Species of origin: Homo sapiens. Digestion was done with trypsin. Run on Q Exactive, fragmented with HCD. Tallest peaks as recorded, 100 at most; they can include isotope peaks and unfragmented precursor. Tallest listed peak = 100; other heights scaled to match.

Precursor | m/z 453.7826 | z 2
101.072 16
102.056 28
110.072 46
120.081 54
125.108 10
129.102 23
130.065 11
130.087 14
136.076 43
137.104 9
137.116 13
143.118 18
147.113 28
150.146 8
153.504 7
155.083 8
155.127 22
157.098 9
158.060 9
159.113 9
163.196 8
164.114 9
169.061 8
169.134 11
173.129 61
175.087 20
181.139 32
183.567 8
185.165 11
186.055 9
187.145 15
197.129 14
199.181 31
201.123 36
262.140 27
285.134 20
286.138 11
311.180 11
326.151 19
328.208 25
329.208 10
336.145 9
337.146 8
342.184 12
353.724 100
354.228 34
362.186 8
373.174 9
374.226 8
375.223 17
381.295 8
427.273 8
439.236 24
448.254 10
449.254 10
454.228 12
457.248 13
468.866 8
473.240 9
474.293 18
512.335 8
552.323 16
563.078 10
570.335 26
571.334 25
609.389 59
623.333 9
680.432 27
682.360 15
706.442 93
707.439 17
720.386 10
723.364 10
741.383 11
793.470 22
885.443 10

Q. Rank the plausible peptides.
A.
#1 LSPPMLLK(+8.01) (confidence 99%)

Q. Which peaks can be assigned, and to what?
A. 137.116 -> y1-H2O; 155.127 -> y1; 173.129 -> a2; 201.123 -> b2; 326.151 -> int(PPM); 342.184 -> int(PML); 353.724 -> y6++; 354.228 -> y6++ iso1; 381.295 -> y3; 439.236 -> int(PPML); 512.335 -> y4; 552.323 -> int(PPMLL); 609.389 -> y5; 706.442 -> y6; 707.439 -> y6 iso1; 793.470 -> y7

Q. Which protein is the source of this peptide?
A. Retinoblastoma-associated protein (RB1, P06400), residues 229 to 236.

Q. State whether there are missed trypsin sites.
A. It has none.